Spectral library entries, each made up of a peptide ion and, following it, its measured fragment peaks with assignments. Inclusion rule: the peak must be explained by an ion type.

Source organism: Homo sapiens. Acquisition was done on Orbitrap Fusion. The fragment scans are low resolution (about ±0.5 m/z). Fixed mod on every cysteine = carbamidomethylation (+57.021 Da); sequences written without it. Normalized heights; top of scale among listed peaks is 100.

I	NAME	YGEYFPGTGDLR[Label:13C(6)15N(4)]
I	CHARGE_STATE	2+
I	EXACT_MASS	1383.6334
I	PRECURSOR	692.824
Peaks
MZ 185.1, int 12, id y1
MZ 193.1, int 5, id a2
MZ 221.0, int 23, id b2
MZ 298.2, int 47, id y2
MZ 322.1, int 5, id a3
MZ 350.1, int 41, id b3
MZ 351.0, int 7, id b3 13C
MZ 363.2, int 9, id y7 2+
MZ 452.2, int 13, id y4-H2O
MZ 453.1, int 4, id y4-H2O 13C
MZ 485.2, int 6, id a4
MZ 513.2, int 6, id b4
MZ 628.3, int 12, id y6
MZ 707.3, int 7, id y7-H2O
MZ 725.4, int 100, id y7
MZ 726.3, int 32, id y7 13C
MZ 872.5, int 28, id y8
MZ 873.4, int 16, id y8 13C
MZ 1035.5, int 18, id y9
MZ 1036.4, int 11, id y9 13C
MZ 1221.5, int 6, id y11
MZ 1222.5, int 4, id y11 13C
END
Confidence in the match: 99%

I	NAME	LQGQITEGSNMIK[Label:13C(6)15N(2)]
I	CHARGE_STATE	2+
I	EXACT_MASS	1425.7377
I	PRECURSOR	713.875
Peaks
MZ 137.2, int 51, id y1-H2O
MZ 155.1, int 26, id y1
MZ 225.1, int 30, id b2-NH3
MZ 242.2, int 77, id b2
MZ 268.2, int 14, id y2
MZ 299.2, int 35, id b3
MZ 382.3, int 10, id y3-NH3
MZ 399.2, int 16, id y3
MZ 410.2, int 9, id b4-NH3
MZ 427.2, int 15, id b4
MZ 513.3, int 16, id y4
MZ 600.5, int 14, id y5
MZ 640.3, int 11, id y6-NH3
MZ 657.4, int 51, id y6
MZ 786.4, int 31, id y7
MZ 787.4, int 14, id y7 13C
MZ 887.5, int 100, id y8
MZ 888.5, int 32, id y8 13C
MZ 1000.5, int 44, id y9
MZ 1001.4, int 20, id y9 13C
MZ 1110.6, int 11, id y10-H2O
MZ 1128.6, int 11, id y10
MZ 1168.6, int 15, id y11-NH3
MZ 1185.6, int 95, id y11
MZ 1186.6, int 51, id y11 13C
END
Confidence in the match: 99%

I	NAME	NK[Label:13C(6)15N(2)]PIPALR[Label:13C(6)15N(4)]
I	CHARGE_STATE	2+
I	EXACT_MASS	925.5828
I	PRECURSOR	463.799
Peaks
MZ 167.1, int 2, id y1-H2O
MZ 185.2, int 15, id y1
MZ 234.1, int 19, id b2-NH3
MZ 251.2, int 4, id b2
MZ 280.2, int 3, id y2-H2O
MZ 298.2, int 2, id y2
MZ 448.3, int 17, id y4-H2O
MZ 466.3, int 26, id y4
MZ 467.3, int 5, id y4 13C
MZ 579.4, int 6, id y5
MZ 580.4, int 2, id y5 13C
MZ 658.4, int 3, id y6-H2O
MZ 676.4, int 100, id y6
MZ 677.4, int 37, id y6 13C
END
Confidence in the match: 99%